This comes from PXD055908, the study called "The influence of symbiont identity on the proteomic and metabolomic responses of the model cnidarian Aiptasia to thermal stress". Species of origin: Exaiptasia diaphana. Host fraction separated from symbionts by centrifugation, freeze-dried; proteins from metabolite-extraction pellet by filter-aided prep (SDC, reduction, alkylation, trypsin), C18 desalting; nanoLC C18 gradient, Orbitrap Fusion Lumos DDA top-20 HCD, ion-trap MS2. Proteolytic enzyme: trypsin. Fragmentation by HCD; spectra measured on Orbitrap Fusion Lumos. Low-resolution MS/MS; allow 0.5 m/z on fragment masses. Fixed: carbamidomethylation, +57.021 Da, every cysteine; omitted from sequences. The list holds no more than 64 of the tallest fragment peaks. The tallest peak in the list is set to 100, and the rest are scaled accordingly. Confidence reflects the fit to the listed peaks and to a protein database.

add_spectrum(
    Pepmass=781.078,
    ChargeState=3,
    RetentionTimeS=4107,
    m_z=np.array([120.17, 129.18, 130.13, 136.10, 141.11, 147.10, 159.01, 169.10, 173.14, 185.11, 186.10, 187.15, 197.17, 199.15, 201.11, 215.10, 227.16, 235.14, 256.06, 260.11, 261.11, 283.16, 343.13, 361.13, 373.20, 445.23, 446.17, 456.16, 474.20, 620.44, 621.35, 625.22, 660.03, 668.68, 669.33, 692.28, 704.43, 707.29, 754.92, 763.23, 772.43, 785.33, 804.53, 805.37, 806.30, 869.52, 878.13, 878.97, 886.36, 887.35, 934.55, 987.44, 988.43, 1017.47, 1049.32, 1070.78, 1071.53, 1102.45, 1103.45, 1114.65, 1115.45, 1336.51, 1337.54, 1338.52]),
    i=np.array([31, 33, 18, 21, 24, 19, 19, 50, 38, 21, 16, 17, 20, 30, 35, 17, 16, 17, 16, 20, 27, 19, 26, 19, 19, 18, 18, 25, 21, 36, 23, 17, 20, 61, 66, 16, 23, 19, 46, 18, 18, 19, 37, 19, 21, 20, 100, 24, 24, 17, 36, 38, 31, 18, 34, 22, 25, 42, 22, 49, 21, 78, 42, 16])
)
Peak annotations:
  120.17 F immonium
  173.14 a2
  201.11 b2
  373.20 b4
  445.23 y4
  456.16 b5-H2O
  474.20 b5
  620.44 y12(2+) or b12(2+)
  669.33 y13(2+)
  704.43 y14(2+)
  754.92 y15(2+)
  785.33 y8
  804.53 y16(2+)
  878.13 y17(2+)
  886.36 y9
  887.35 y9 13C
  934.55 y18(2+)
  987.44 y10
  1071.53 y21(2+)
  1102.45 y11 or b11
  1114.65 y22(2+)
  1336.51 y13
  1337.54 y13 13C
Hits:
#1 ISGDTIFVTAPHDTTGGIIGVNR (0.99)
Modified residues: none | Chemical formula: C102H165N29O34 | Intensity explained: 48% | Protein match: Clathrin heavy chain (A0A913Y4L1) | Observed mass: 2340.212 Da | Order not fixed by the main ion series: G3-D4, P11-D13, G16-I19, G20-R23